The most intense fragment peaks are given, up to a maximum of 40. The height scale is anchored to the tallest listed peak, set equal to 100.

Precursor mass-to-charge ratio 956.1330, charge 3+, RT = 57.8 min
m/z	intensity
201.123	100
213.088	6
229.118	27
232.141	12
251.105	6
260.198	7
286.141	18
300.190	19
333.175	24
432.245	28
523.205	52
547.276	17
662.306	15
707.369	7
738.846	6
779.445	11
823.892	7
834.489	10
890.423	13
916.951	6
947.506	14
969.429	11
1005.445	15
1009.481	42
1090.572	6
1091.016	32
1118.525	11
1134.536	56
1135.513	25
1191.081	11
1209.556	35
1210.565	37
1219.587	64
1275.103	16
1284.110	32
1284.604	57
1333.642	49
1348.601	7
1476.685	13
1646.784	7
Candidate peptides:
1. TVVEGLSYGQSVGLKDDLDVEDDVGEK (very high)
Elemental formula: C122H196N30O49
Monoisotopic mass: 2865.3767 Da
Mass error: +0.1 ppm
Explained intensity: 83%
Organism: Psylliodes chrysocephalus
Order not fixed by the main ion series: T1-V2, G9-Q10, S11-V12, G13-L14, V20-E21, G25-K27
Peak identities:
m/z 201.123: b2
m/z 1219.587: y23++
m/z 1284.604: y24++ isotope
m/z 1134.536: y21++
m/z 1333.642: y25++
m/z 1009.481: y19++
m/z 1210.565: y23-H2O++
m/z 1209.556: b23-NH3++
m/z 1091.016: y20++
m/z 1284.110: y24++
m/z 432.245: y4
m/z 229.118: int VE
m/z 333.175: y3
m/z 300.190: b3
m/z 286.141: int VEG
m/z 547.276: y5
m/z 1275.103: y24-H2O++
m/z 1005.445: y9
m/z 662.306: y6
m/z 890.423: y8
m/z 1476.685: y13
m/z 1118.525: y10
m/z 1191.081: y22++
m/z 1646.784: y15
m/z 823.892: y15++
m/z 1348.601: y12
m/z 251.105: int SY
m/z 916.951: y17++
m/z 738.846: y13++

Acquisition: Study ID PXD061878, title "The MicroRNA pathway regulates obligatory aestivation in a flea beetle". The material is from Psylliodes chrysocephalus. Recorded for this sample: material: whole body, adult females (pool of 4). Peptides were produced with trypsin as the protease. The instrument was Q Exactive, and the fragmentation method was HCD.